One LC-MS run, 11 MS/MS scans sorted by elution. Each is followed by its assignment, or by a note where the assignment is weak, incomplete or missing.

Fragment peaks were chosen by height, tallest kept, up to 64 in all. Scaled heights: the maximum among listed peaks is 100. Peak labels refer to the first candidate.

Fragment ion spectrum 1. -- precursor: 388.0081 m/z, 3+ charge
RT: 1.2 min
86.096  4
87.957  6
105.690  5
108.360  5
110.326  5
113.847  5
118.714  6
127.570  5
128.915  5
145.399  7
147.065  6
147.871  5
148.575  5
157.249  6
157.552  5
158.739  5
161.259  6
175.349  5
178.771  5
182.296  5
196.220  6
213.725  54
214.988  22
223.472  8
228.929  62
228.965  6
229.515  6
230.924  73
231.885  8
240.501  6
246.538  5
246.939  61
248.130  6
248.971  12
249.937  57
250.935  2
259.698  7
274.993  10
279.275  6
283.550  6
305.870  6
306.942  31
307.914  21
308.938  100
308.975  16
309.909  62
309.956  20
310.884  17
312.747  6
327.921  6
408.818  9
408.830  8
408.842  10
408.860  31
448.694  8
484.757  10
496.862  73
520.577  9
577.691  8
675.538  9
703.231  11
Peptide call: unidentified
Neutral mass: 1161.002 Da

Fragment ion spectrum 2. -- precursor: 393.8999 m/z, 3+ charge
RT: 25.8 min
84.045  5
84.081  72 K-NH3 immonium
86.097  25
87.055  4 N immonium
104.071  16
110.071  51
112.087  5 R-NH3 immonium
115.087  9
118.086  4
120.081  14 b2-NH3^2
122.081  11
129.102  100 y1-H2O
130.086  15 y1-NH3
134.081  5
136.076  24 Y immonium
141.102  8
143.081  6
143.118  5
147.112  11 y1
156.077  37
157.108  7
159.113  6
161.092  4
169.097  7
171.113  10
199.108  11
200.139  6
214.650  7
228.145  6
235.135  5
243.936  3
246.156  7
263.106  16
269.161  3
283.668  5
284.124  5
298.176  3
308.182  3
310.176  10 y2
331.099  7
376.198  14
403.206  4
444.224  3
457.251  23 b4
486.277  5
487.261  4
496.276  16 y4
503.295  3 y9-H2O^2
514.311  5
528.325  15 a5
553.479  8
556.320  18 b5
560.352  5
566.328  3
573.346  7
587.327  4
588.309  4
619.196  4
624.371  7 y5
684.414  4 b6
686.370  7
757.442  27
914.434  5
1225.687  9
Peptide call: RVSNVKSVYK (fairly confident, 95%)
Neutral mass: 1178.678 Da

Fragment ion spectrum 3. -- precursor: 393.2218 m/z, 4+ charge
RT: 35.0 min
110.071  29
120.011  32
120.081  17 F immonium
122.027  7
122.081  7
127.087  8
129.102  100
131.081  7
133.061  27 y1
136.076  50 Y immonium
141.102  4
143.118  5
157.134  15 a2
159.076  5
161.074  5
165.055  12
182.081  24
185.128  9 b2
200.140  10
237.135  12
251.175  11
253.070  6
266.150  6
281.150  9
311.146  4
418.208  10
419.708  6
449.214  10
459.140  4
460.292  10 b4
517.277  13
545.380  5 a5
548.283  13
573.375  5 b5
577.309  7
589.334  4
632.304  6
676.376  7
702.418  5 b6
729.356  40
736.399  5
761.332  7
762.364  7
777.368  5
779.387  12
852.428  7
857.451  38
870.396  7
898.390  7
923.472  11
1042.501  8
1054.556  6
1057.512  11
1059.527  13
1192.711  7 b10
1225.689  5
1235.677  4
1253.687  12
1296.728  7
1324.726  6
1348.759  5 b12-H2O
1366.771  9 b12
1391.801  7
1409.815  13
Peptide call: LAKFLEKKYASSAN (fairly confident, 90%)
Neutral mass: 1568.858 Da

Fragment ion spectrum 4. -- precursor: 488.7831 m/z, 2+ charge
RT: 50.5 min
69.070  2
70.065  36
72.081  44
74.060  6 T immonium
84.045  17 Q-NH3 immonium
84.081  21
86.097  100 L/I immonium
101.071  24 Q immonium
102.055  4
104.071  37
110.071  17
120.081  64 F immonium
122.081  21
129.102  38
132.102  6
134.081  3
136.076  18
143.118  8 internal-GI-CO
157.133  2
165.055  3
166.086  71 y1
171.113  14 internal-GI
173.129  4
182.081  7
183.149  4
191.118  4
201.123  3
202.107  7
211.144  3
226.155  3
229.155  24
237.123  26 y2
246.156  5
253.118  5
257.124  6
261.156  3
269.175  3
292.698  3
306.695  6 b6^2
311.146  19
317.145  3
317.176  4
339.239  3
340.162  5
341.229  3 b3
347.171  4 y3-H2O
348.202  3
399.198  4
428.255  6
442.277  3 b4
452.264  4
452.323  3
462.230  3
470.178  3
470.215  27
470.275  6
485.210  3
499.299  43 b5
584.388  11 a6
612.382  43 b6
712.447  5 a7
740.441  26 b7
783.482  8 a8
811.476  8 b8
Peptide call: RAITGIQAF (fairly confident, 90%)
Neutral mass: 975.552 Da

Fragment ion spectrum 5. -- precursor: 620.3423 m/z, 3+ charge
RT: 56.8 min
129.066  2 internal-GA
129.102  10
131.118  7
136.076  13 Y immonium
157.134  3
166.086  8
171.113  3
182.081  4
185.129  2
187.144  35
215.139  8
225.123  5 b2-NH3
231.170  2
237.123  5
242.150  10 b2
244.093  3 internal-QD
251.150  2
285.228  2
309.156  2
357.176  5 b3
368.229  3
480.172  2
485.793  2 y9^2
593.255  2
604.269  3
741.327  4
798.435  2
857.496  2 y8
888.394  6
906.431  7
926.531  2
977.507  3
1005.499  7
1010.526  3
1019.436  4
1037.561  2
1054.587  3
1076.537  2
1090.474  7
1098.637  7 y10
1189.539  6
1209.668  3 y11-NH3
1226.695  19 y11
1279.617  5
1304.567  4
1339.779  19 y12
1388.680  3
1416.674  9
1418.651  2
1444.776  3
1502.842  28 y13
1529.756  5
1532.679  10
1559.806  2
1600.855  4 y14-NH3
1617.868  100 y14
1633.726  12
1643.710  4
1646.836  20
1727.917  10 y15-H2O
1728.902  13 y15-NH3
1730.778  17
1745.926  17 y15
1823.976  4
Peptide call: IQDYLQQLTGARTVPR (confident, 98%)
Neutral mass: 1858.005 Da
Likely co-fragmented peptide: TLSDYNIQKESTLHLV, charge 3, m/z 620.99; its peaks: b2 215.139, y2 231.170, y3 368.229, y7 798.435, y8 926.531, y9 1054.587, b11 1279.617, y12 1444.776, y13 1559.806, y14 1646.836

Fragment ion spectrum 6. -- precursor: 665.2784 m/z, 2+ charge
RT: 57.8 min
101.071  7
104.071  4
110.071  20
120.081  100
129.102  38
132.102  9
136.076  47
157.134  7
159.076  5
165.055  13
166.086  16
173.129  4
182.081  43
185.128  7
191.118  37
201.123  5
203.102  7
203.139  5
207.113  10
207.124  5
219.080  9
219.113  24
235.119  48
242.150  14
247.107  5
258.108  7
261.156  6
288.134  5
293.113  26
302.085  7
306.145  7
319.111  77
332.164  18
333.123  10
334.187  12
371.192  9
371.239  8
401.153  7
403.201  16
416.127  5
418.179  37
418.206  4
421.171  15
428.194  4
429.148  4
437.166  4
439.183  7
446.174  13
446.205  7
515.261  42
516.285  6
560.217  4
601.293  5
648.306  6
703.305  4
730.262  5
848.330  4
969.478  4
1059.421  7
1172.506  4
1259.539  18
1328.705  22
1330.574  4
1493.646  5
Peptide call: none found
Neutral mass: 1328.542 Da

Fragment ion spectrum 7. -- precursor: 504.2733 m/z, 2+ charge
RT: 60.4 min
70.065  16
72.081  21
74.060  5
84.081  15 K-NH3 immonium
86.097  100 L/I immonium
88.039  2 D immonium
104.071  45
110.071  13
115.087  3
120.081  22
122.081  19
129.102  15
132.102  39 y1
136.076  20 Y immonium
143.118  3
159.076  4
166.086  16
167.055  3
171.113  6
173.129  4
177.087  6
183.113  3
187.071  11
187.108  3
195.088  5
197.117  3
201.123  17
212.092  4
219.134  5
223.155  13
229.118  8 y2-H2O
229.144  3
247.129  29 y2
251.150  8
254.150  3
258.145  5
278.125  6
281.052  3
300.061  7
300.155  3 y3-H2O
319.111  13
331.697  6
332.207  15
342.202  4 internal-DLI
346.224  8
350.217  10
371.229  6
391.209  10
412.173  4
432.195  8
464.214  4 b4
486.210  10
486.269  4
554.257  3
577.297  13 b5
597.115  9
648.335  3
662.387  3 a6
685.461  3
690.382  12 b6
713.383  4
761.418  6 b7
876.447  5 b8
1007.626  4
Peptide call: YGKDLIADL (fairly confident, 90%)
Neutral mass: 1006.532 Da

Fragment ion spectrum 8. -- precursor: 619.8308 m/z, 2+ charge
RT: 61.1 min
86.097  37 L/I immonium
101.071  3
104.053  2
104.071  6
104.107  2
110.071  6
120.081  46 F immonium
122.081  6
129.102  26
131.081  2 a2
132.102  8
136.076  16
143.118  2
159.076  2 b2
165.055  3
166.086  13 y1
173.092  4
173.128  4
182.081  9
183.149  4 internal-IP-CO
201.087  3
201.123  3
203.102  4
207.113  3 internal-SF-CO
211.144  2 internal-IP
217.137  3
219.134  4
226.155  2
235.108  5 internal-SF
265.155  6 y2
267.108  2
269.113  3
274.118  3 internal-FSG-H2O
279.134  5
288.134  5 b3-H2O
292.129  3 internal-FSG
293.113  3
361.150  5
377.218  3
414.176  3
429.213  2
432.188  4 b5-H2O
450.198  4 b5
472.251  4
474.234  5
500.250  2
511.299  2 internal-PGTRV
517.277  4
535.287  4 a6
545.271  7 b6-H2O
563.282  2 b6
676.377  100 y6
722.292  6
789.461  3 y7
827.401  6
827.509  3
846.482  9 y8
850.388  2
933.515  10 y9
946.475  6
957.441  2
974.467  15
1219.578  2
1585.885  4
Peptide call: ASFSGIPGTRVF (confident, 99%)
Neutral mass: 1237.647 Da

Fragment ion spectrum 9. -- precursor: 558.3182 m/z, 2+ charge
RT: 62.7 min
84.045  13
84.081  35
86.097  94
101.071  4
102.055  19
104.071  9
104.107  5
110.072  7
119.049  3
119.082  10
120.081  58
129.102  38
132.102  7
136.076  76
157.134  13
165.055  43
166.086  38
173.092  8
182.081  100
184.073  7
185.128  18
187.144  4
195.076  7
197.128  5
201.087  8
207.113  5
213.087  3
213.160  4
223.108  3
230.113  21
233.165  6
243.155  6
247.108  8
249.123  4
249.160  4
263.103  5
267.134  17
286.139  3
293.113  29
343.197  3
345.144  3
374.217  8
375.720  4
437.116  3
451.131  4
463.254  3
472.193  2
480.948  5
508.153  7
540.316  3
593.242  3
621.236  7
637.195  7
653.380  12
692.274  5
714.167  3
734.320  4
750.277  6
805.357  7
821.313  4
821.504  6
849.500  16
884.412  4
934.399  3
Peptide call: no peptide assigned
Neutral mass: 1114.622 Da

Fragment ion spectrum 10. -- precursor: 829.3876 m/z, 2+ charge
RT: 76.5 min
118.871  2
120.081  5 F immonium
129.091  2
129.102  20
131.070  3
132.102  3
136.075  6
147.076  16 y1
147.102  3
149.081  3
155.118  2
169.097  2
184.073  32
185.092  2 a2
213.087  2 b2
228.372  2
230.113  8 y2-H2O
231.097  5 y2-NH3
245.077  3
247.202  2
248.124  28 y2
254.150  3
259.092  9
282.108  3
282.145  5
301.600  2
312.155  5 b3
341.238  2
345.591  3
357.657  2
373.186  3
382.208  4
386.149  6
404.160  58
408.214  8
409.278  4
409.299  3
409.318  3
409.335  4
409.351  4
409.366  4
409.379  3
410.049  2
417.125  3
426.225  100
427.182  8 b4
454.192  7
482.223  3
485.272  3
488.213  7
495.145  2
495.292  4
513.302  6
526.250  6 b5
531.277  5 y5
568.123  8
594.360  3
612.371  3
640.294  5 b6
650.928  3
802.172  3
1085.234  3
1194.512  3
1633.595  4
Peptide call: DPVDVNPFQDPSVTQ (confident, 98%)
Neutral mass: 1656.761 Da

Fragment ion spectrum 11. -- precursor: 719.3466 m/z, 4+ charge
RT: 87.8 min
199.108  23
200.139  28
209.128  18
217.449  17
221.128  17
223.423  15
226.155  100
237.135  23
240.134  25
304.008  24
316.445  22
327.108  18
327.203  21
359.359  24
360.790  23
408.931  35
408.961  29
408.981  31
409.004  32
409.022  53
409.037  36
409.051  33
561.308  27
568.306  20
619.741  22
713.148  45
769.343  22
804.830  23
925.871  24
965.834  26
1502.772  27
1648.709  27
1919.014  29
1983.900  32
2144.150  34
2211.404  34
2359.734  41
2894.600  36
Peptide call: no peptide assigned
Neutral mass: 2873.357 Da

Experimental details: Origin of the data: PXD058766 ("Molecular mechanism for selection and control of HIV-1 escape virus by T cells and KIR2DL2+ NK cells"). Organisms in this study: Homo sapiens and Human immunodeficiency virus 1. The study examines how HLA-C*12:02-restricted CD8+ T cells select an HIV-1 Pol escape mutant (PolV472A) and how KIR2DL2+ NK cells recognise cells infected with it. HLA class I immunopeptidomes were profiled from CD4.221-C*12:02 cells infected with wild-type NL4-3 or the PolV472A mutant virus, each sample split into odd and even HPLC fraction pools. The sample: strain: CD4.221-C*12:02; material: B lymphoblastoid cells; treatment: HIV-1 NL4-3 PolV472A infection; genotype: virus Pol V472A mutant; time: 3 days post infection; extract: HLA class I peptides (W6/32 immunoprecipitation); fraction: odd fraction pool. Protease treatment was omitted before the peptides were measured. For these measurements the instrument was Q Exactive HF.